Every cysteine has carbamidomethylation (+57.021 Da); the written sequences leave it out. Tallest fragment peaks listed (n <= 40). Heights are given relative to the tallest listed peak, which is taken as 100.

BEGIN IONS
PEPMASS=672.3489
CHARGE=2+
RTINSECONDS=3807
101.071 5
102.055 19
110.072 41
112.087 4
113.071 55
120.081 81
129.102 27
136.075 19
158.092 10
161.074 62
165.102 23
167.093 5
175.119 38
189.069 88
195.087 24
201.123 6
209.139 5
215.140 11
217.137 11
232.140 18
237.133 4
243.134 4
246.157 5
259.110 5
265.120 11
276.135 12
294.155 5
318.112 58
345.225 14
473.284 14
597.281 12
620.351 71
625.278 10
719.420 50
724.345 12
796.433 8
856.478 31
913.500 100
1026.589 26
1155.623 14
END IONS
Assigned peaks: y8 913.50 | b2 189.07 | imm. F 120.08 | y5 620.35 | a2 161.07 | b3 318.11 | y6 719.42 | imm. H 110.07 | y1 175.12 | y7 856.48 | y9 1026.59 | internal-GH 195.09 | imm. E 102.06 | y2 232.14 | y4 473.28 | y10 1155.62 | y3 345.23 | b7 724.35 | internal-FQ 276.14 | a6 597.28 | internal-EI-CO 215.14 | b6 625.28 | y1-NH3 158.09 | internal-GH-CO 167.09 | internal-HV-CO 209.14 | internal-GHV 294.16 | imm. Q 101.07 | internal-HV 237.13 | imm. R-NH3 112.09 | internal-EI 243.13
Match: GMEIGHVFQLGR
How sure: 0.99
Other candidates: none
Chemical formula: C59H94N18O16S
Precursor mass error: +1.2 ppm
Share of listed intensity explained: 83%
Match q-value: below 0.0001

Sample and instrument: Organism: Microbacterium sp. The sample: strain: HG3. Peptides were produced with trypsin as the protease. Recorded on Q Exactive HF.